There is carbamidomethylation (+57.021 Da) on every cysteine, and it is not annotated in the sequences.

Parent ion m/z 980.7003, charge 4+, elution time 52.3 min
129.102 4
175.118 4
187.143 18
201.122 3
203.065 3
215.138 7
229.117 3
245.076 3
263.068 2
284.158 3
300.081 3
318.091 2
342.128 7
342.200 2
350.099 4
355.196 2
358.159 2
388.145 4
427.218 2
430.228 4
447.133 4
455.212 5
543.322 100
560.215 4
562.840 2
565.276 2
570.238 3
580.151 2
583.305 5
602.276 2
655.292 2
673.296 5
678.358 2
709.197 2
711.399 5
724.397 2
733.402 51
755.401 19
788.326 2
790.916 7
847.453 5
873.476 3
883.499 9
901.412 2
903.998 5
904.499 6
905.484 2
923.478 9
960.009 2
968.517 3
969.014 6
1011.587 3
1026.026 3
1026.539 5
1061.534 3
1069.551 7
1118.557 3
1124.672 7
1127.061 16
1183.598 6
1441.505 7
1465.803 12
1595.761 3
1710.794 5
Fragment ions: 175.12 y1 +R, 543.32 y5, 755.40 y7 +PD, 883.50 y8 +K, 1011.59 y9 +K, 1124.67 y10 +L, 562.84 y10^2+, 1465.80 y13 +PED, 733.40 y13^2+, 790.92 y14^2+ +D, 847.45 y15^2+ +L, 904.00 y16^2+ +L, 968.52 y17^2+ +E, 1026.03 y18^2+ +D, 1069.55 y19^2+ +S, 1127.06 y20^2+ +D, 1183.60 y21^2+ +I, 215.14 b2 +TL, 602.28 b6, 1441.51 b13, 724.40 y13-H2O^2+, 960.01 y17-NH3^2+, 1118.56 y20-NH3^2+, 284.16 b3-H2O, 355.20 b4-H2O, 187.14 a2, 201.12 LS internal, 203.07 DS internal, 229.12 DL internal, 245.08 ED internal, 263.07 DM(ox) internal, 300.08 DDS-H2O internal, 318.09 DDS internal, 342.13 DPE internal, 342.20 DLI internal, 358.16 DEL internal, 388.15 SAND internal, 447.13 EDDS internal, 455.21 LDPE internal, 583.31 PEDLK internal, 711.40 PEDLKK internal, 904.50 y16^2+ 13C, 969.01 y17^2+ 13C
Candidate: TLSANDM(ox)EDDSMDLIDSDELLDPEDLKKPDPASLR
Match confidence: 0.55
Close rivals: TLSANDMEDDSM(ox)DLIDSDELLDPEDLKKPDPASLR 0.45
Measured neutral mass: 3918.772 Da

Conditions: Source species: Homo sapiens. Fragmentation mode: HCD.